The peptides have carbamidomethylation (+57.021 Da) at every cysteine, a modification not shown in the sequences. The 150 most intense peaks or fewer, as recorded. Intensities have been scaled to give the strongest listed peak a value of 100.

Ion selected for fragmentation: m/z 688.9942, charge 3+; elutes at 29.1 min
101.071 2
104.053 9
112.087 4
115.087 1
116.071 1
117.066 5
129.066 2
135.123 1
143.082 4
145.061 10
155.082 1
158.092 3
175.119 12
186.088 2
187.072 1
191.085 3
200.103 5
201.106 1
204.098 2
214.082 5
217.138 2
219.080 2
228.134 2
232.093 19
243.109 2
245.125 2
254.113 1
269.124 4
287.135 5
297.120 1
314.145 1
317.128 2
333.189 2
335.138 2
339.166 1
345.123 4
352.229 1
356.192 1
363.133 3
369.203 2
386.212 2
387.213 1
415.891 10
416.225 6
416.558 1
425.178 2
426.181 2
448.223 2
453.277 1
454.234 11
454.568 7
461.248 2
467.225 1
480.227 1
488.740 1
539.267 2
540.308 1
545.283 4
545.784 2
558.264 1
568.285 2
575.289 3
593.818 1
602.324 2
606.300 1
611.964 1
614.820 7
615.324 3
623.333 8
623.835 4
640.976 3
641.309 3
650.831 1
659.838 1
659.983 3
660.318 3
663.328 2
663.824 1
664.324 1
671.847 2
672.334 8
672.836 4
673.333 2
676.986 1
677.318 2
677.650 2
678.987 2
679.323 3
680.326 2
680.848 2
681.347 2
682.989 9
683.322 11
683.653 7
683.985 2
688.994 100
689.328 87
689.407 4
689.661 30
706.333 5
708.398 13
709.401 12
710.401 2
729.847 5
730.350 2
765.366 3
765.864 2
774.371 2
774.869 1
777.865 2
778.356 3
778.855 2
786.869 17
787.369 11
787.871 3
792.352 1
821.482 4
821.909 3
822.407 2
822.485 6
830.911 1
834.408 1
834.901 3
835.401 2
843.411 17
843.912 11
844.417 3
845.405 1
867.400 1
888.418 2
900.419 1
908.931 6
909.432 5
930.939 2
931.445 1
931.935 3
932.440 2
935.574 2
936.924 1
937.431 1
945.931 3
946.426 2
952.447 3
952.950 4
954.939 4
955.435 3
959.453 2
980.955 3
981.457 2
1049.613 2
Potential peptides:
  SGSMLNDDRLNRMNQASR 0.99
Modifications: none
Molecular formula: C79H137N31O30S2
Calculated monoisotopic mass: 2063.9589 Da
Mass error: +0.9 ppm
Intensity explained: 73%
Cleavages seen: 13 of 17
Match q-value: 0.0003
From protein: Calcium-activated chloride channel regulator 1 (Clca1, Q9D7Z6)
Species: Mus musculus
Residues the ladder does not order: L5-D7, N11-R12, A16-S17
Peaks accounted for: [(101.071, "immonium Q"), (104.053, "immonium M"), (112.087, "immonium R-NH3"), (117.066, "a2"), (145.061, "b2"), (158.092, "y1-NH3"), (175.119, "y1"), (191.085, "internal-SM-CO"), (200.103, "internal-QA"), (201.106, "internal-QA isotope"), (204.098, "a3"), (214.082, "b3-H2O"), (219.080, "internal-SM"), (228.134, "internal-LN"), (232.093, "b3"), (243.109, "internal-NQ"), (245.125, "y2-NH3"), (269.124, "internal-QAS-H2O"), (287.135, "internal-QAS"), (314.145, "internal-NQA"), (333.189, "y3"), (335.138, "a4"), (345.123, "b4-H2O"), (363.133, "b4"), (461.248, "y4"), (480.227, "y8-NH3++"), (488.740, "y8++"), (545.283, "y9++"), (545.784, "y9++ isotope"), (558.264, "y5-NH3"), (575.289, "y5"), (611.964, "y15+++"), (614.820, "y10-NH3++"), (615.324, "y10-NH3++ isotope"), (623.333, "y10++"), (623.835, "y10++ isotope"), (640.976, "y16+++"), (641.309, "y16+++ isotope"), (659.983, "y17+++"), (660.318, "y17+++ isotope"), (671.847, "y11-H2O++"), (672.334, "y11-NH3++"), (672.836, "y11-NH3++ isotope"), (673.333, "y11-NH3++ 2nd isotope"), (680.848, "y11++"), (681.347, "y11++ isotope"), (682.989, "precursor-H2O+++"), (683.322, "precursor-H2O+++ isotope"), (683.653, "precursor-H2O+++ 2nd isotope"), (683.985, "precursor-H2O+++ 3rd isotope"), (688.994, "precursor+++"), (689.328, "precursor+++ isotope"), (689.661, "precursor+++ 2nd isotope"), (706.333, "y6"), (729.847, "y12-NH3++"), (730.350, "y12-NH3++ isotope"), (786.869, "y13-NH3++"), (787.369, "y13-NH3++ isotope"), (787.871, "y13-NH3++ 2nd isotope"), (843.411, "y14-NH3++"), (843.912, "y14-NH3++ isotope"), (844.417, "y14-NH3++ 2nd isotope"), (845.405, "y7-NH3"), (908.931, "y15-NH3++"), (909.432, "y15-NH3++ isotope"), (936.924, "b17-H2O++"), (937.431, "b17-H2O++ isotope"), (945.931, "b17++"), (946.426, "b17++ isotope"), (952.447, "y16-NH3++"), (952.950, "y16-NH3++ isotope"), (959.453, "y8-NH3"), (980.955, "y17-NH3++"), (981.457, "y17-NH3++ isotope")]

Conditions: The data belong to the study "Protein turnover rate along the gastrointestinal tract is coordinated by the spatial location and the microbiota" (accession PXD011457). Origin (species): Mus musculus. Recorded for this sample: treatment: germ-free. Proteolysis was carried out with trypsin. Fragmentation mode: HCD.